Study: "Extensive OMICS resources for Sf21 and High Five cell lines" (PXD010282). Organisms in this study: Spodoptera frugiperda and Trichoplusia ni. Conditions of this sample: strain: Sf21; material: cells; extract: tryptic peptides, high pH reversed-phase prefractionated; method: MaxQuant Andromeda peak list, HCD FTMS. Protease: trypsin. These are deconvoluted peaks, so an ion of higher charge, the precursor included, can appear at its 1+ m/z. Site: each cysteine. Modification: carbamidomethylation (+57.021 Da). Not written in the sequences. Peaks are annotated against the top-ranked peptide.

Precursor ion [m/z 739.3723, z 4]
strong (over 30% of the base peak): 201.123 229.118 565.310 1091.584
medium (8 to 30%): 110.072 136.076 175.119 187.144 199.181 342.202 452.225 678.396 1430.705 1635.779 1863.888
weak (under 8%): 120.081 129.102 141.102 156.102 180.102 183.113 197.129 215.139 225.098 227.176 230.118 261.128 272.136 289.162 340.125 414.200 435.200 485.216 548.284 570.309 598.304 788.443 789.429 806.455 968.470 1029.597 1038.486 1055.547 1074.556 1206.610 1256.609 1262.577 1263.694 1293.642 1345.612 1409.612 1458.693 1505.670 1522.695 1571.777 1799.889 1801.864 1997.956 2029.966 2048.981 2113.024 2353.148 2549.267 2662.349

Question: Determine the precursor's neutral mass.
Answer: Neutral mass: 2953.460 Da; formula: (m/z − 1.00728) × 4.

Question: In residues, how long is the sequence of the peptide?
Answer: The peptide has 25 residues.

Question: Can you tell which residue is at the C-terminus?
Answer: Arginine (R)

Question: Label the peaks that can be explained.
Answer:
m/z 175.119: y1 +R
m/z 289.162: y2 +N
m/z 452.225: y3 +Y
m/z 565.310: y4 +L
m/z 678.396: y5 +I
m/z 806.455: y6 +Q
m/z 1091.584: y9 +PST
m/z 1206.610: y10 +D
m/z 1293.642: y11 +S
m/z 1430.705: y12 +H
m/z 2353.148: y20
m/z 229.118: b2 +DL
m/z 342.202: b3 +L
m/z 1863.888: b16
m/z 272.136: y2-NH3
m/z 435.200: y3-NH3
m/z 548.284: y4-NH3
m/z 789.429: y6-NH3
m/z 1074.556: y9-NH3
m/z 1997.956: y17-H2O
m/z 2549.267: y22-CH4SO
m/z 2662.349: y23-CH4SO
m/z 1799.889: b16-CH4SO
m/z 2029.966: b18-H2O
m/z 201.123: a2
m/z 199.181: int. LL-CO
m/z 225.098: int. SH
m/z 227.176: int. LL
m/z 261.128: int. LM(+15.99)
m/z 340.125: int. HSD
m/z 414.200: int. PSTQ
m/z 485.216: int. LM(+15.99)SH
m/z 110.072: imm(H)
m/z 136.076: imm(Y)

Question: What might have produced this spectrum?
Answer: DLLLM(+15.99)SHLQETVQHSDPSTQILYNR (99%)

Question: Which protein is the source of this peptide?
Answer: Eukaryotic translation initiation factor 3 subunit C (LOC118274724, A0A2H1V5U3, Spodoptera frugiperda), residues 551 to 575; the same sequence is also encoded elsewhere (other genes: 1).

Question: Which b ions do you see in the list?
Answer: b2, b3 and b16.

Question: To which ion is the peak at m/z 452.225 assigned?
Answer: The peak at m/z 452.225 belongs to y3, i.e. the last 3 residues (YNR), charge 1+.

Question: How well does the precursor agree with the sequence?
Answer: The expected m/z is 739.3724, making the error -0.1 ppm.